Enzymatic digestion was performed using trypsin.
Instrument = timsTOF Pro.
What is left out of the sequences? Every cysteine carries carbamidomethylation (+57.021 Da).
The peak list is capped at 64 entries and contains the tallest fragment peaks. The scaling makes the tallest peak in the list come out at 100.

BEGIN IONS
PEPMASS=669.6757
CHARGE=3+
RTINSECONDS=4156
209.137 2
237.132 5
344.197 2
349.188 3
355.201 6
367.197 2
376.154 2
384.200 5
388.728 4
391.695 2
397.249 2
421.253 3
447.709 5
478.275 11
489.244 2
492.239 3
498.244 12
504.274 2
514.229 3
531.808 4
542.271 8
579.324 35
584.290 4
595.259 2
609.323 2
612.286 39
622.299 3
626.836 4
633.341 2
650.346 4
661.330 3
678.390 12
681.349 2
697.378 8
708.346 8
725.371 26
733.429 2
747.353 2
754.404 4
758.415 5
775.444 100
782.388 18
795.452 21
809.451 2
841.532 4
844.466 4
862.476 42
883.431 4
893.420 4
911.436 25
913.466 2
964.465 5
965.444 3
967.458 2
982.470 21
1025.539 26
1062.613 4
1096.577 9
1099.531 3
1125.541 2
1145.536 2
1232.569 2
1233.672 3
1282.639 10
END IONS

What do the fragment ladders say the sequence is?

Taking the precursor at m/z 669.6757 with its charge of 3+, we get a neutral mass of 2006.005 Da.

y series, read from the C-terminus, starting from water plus a proton (19.018):
y 421.253: +402.235 = a gap of unknown composition
y 478.275: +57.022 = G
y 579.324: +101.049 = T
y 678.390: +99.066 = V
y 775.444: +97.054 = P
y 862.476: +87.032 = S
y 1025.539: +163.063 = Y
y 1096.577: +71.038 = A
y 1282.639: +186.062 = tentatively W, or A + D, or E + G, order unknown
What remains between the final y ion and the whole peptide (MH+)? 724.37 = a gap of unknown composition

b series, N-terminal residue first, counted from a proton (1.007):
b2 237.132: +236.125 = tentatively H + V, order unknown
b3 384.200: +147.068 = F
b4 498.244: +114.044 = N
b5 612.286: +114.042 = N
b6 725.371: +113.085 = L/I
b7 782.388: +57.017 = G
b8 911.436: +129.048 = E
b9 982.470: +71.034 = A
b10 1145.536: +163.066 = Y
b11 1232.569: +87.033 = S

Together the steps give [236.125 Da]FNNLGEAYSPVTG[402.235 Da], with each open stretch written as its mass. Read L as L or I.

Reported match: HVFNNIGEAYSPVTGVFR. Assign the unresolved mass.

236.125 Da is HV, whose residues add up to 236.127.
402.235 Da is VFR, whose residues add up to 402.238.
Its calculated mass is 2006.001 Da, and the precursor gives 2006.005.

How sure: 99%
Peak annotations:
209.137: a2
237.132: b2
384.200: b3
391.695: b7 2+
421.253: y3
447.709: b8-NH3 2+
478.275: y4
489.244: internal-FNNI
498.244: b4
579.324: y5
584.290: a5
595.259: b5-NH3
612.286: b5
678.390: y6
697.378: a6
708.346: b6-NH3
725.371: b6
758.415: y7-NH3
775.444: y7
782.388: b7
844.466: y8-H2O
862.476: y8
893.420: b8-H2O
911.436: b8
964.465: b9-H2O
965.444: b9-NH3
982.470: b9
1025.539: y9
1096.577: y10
1145.536: b10
1232.569: b11
1282.639: y12